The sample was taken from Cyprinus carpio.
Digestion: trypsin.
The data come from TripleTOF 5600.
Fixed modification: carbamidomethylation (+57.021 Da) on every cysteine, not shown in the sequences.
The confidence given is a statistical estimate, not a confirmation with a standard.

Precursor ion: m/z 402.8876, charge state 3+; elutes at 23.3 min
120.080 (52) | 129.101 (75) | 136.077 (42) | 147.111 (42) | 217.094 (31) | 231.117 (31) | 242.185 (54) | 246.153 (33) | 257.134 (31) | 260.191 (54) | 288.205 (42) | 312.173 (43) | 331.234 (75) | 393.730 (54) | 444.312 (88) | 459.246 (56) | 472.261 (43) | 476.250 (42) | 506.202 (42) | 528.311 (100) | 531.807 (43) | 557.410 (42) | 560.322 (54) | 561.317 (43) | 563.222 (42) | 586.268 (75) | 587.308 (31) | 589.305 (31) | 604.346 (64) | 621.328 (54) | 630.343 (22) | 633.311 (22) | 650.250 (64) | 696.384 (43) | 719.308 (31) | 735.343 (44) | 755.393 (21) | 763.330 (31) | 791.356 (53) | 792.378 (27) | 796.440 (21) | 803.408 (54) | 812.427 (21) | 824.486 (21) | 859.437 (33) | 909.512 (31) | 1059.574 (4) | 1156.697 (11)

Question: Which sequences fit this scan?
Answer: SGSRM[Oxidation]DLLALK
Match confidence: secure, 99%
Alternative assignments: none

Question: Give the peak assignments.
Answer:
y1+ +K 147.111
y3+ +AL 331.234
y4+ +L 444.312
y5+ +L 557.410
y9++ 531.807
y10++ +G 560.322
b6+ 650.250
b7+ +L 763.330
y1-H2O+ 129.101
y2-H2O+ 242.185
y10-CH4SO++ 528.311
b8-CH4SO+ 812.427
a7+ 735.343
int SRM[Oxidation]D 506.202

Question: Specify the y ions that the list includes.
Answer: y1, y3, y4, y5, y9 and y10.

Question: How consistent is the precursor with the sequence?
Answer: A theoretical m/z of 402.8885 puts the error at -2.3 ppm.

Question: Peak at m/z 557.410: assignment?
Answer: m/z 557.410 is identified as y5+, representing the last 5 residues (LLALK), charge 1+.